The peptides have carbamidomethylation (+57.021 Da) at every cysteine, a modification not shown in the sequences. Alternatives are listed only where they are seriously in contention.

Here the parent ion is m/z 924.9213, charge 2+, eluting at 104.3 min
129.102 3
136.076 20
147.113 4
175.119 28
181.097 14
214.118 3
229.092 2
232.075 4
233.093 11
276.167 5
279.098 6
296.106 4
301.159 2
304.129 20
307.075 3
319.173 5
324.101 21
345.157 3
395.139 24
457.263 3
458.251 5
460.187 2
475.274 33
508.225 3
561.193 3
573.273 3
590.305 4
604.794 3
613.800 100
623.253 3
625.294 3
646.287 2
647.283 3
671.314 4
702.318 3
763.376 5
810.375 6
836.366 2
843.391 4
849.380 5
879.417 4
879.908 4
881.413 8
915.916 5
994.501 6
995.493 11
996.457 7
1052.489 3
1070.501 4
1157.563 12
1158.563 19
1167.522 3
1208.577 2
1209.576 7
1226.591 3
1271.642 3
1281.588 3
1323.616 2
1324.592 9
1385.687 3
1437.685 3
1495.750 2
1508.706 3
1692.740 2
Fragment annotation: 136.076 Y immonium; 175.119 y1; 214.118 GGV internal; 232.075 CA internal; 296.106 a2; 324.101 b2; 345.157 CAI internal; 395.139 b3; 457.263 y4-H2O; 458.251 y4-NH3; 460.187 CAID internal; 475.274 y4; 508.225 b4; 573.273 y5-NH3; 590.305 y5; 604.794 y11-H2O++; 613.800 y11++; 623.253 b5; 671.314 y12++; 702.318 y6-NH3; 763.376 y14++; 836.366 b8; 843.391 y15++; 849.380 y7-NH3; 915.916 prec-H2O++; 996.457 y8-NH3; 1208.577 y11-H2O; 1209.576 y11-NH3; 1226.591 y11; 1323.616 y12-H2O; 1324.592 y12-NH3; 1437.685 y13-NH3; 1508.706 y14-NH3
Best match: YCAIDGGVFFEDGSRR
Estimated probability: 0.50
Other candidates: YCALDGGVFFEDGSRR 0.50
Leucine and isoleucine cannot be told apart here.
Observed mass: 1847.828 Da

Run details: The study's record names Caenorhabditis elegans and Homo sapiens. Digest: trypsin. The spectra come from Q Exactive HF, and fragmentation was by HCD.